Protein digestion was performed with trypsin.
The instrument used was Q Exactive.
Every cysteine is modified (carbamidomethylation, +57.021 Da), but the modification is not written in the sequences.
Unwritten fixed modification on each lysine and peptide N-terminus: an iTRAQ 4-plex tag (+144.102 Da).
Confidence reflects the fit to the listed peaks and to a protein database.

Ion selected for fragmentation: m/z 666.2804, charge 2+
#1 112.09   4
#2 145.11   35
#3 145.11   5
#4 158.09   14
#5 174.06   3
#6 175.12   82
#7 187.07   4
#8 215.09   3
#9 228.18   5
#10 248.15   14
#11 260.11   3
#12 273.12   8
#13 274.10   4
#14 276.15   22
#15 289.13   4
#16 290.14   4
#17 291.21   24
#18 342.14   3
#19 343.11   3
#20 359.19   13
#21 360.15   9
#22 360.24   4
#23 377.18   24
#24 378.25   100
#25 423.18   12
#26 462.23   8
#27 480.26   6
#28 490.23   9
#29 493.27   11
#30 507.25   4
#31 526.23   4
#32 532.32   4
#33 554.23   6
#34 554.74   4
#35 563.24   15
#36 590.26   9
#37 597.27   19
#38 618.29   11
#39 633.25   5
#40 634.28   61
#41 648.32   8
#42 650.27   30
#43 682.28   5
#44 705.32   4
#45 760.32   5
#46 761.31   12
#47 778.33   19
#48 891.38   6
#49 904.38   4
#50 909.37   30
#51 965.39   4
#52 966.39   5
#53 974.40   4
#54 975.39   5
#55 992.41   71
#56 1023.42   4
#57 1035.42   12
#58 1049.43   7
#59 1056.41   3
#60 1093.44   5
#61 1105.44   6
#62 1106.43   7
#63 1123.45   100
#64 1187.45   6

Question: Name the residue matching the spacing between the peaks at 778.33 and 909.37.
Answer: With a residue mass of 131.04, methionine (M) matches the gap of 131.04.

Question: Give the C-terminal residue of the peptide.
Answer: R (arginine).

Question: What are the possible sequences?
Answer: MM[+15.9949]MQSGESDR
Reliability: high, 99%

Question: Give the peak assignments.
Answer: 112.09: imm R-NH3; 145.11: intact tag; 158.09: y1-NH3+; 175.12: y1+; 248.15: a1+; 273.12: y2-NH3+; 274.10: int(SGE); 276.15: b1+; 290.14: y2+; 359.19: b2-CH4SO+; 360.15: y3-NH3+; 377.18: y3+; 423.18: b2+; 490.23: b3-CH4SO+; 526.23: a3+; 554.23: b3+; 563.24: y5+; 618.29: b4-CH4SO+; 633.25: y6-NH3+; 634.28: prec-CH4SO++; 650.27: y6+; 682.28: b4+; 705.32: b5-CH4SO+; 760.32: y7-H2O+; 761.31: y7-NH3+; 778.33: y7+; 891.38: b7-CH4SO+; 909.37: y8+; 992.41: y9-CH4SO+; 1056.41: y9+; 1093.44: b9-CH4SO+